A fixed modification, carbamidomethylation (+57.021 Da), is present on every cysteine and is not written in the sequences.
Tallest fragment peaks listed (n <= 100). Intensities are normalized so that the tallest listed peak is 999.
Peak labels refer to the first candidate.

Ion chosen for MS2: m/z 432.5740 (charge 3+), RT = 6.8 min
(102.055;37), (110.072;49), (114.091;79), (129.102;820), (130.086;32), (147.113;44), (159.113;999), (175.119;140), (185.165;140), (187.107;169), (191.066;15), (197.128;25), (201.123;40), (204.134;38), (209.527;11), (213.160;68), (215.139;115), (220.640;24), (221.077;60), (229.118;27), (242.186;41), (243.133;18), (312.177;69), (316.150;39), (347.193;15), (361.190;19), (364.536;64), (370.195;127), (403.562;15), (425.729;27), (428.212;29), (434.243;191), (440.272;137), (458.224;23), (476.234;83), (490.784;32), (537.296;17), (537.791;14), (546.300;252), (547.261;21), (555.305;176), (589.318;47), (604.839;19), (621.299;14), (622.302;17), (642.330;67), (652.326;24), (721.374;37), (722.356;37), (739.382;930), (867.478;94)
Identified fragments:
- y1 +R, 175.119
- y2 +H, 312.177
- y3 +K, 440.272
- y3²⁺, 220.640
- y5 +SD, 642.330
- y6 +P, 739.382
- y6²⁺, 370.195
- y7 +K, 867.478
- y7²⁺, 434.243
- y8²⁺ +I, 490.784
- y10²⁺ +VE, 604.839
- y10³⁺, 403.562
- b2 +SV, 187.107
- b3 +E, 316.150
- y6-H2O, 721.374
- y6-NH3, 722.356
- y6-H2O²⁺, 361.190
- y7-NH3²⁺, 425.729
- y9-H2O²⁺, 546.300
- a2, 159.113
- VE-CO internal, 201.123
- EI-CO internal, 215.139
- VE internal, 229.118
- IK internal, 242.186
- EI internal, 243.133
- KPSD internal, 428.212
- immonium E, 102.055
- immonium H, 110.072
Best match: SVEIKPSDKHR
Est. probability: 0.99
Mods: none; Chemical formula: C55H94N18O18; Error: +0.6 ppm; Intensity explained: 67%; Source protein: Titin (TTN, Q8WZ42); Residues: 2831-2841; Observed mass: 1294.700 Da

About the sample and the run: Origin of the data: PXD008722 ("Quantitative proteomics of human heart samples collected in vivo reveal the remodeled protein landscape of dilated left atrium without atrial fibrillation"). Organism of origin: Homo sapiens. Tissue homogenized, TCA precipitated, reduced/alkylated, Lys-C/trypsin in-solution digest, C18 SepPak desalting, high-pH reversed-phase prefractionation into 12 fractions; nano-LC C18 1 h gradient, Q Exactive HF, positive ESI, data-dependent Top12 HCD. The digest was prepared with trypsin. The technique used to fragment the peptides was HCD.